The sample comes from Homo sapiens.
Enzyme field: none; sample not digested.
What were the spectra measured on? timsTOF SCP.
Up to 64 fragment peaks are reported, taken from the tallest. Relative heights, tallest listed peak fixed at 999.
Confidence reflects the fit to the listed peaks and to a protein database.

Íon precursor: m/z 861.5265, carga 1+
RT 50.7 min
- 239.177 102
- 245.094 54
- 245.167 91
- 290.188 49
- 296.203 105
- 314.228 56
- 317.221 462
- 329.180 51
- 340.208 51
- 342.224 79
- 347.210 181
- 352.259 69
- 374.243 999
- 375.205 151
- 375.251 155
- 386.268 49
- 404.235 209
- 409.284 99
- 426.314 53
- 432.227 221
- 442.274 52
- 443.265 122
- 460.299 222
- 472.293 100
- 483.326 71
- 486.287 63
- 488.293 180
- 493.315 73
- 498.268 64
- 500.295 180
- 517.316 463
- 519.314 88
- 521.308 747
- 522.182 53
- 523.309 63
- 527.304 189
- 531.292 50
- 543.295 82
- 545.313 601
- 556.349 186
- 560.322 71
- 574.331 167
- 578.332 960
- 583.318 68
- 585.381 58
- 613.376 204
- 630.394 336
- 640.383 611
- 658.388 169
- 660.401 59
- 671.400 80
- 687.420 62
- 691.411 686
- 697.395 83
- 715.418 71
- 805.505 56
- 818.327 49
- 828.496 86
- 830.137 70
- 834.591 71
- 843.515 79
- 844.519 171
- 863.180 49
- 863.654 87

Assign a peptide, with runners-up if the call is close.
GLLGFGLGK
Confidence: 99%

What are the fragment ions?
317.221: y3 +LGK
374.243: y4 +G
521.308: y5 +F
578.332: y6 +G
691.411: y7 +L
488.293: b5
545.313: b6 +G
658.388: b7 +L
715.418: b8 +G
527.304: b6-H2O
640.383: b7-H2O
697.395: b8-H2O
460.299: a5
517.316: a6
630.394: a7
687.420: a8
843.515: p-H2O
375.205: LGFG internal
375.251: y4 iso1

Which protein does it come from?
OCIA domain-containing protein 2 (OCIAD2, Q56VL3), residues 91 to 99.

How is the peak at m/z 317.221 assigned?
The signal at m/z 317.221 corresponds to y3, namely the last 3 residues (LGK), charge 1+.